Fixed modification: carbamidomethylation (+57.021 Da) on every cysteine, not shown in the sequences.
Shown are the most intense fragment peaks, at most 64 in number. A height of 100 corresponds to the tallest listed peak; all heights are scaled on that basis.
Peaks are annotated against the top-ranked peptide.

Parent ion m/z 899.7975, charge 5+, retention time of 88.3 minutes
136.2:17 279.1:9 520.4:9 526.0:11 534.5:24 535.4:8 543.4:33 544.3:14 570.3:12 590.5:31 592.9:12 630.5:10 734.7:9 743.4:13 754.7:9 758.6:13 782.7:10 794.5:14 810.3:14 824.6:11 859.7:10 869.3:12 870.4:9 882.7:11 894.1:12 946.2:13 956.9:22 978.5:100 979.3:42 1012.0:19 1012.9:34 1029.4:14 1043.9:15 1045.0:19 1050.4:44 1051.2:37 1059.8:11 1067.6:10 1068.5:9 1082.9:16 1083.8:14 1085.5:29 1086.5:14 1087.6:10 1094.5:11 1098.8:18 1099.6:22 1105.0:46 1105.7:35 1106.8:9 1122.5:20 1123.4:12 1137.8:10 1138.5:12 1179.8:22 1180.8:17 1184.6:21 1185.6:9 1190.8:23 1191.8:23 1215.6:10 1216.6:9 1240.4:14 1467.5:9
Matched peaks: {"imm. Y": 136.2, "b9++": 543.4, "y4": 570.3, "b10++": 592.9, "b13++": 782.7, "b7": 869.3, "b7 isotope": 870.4, "y25+++": 946.2, "y26+++": 978.5, "y28+++ or y18++": 1050.4, "b9-H2O": 1067.6, "b9-H2O isotope": 1068.5, "b9": 1085.5, "b9 isotope": 1086.5, "b29+++": 1094.5, "y30+++": 1137.8, "b10": 1184.6, "b10 isotope": 1185.6, "y10": 1215.6, "y10 isotope": 1216.6, "y22++": 1240.4}
Match: NQNVHM(+15.99)ESEVYDTPENIVHGSGSQLFDHVAECLGDFM(+15.99)EK (90%)
Elemental formula: C190H284N52O69S3 | Calculated monoisotopic mass: 4493.9475 Da | Intensity explained: 35% | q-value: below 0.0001 | Measured neutral mass: 4493.951 Da | Stretches of unproven order: N1-E7, S8-E9, Y11-T13, E15-I17, V18-V29, A30-D35, F36-K39

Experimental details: Cleavage enzyme: trypsin. The instrument was Orbitrap Eclipse. Expect fragment mass errors of up to 0.5 m/z.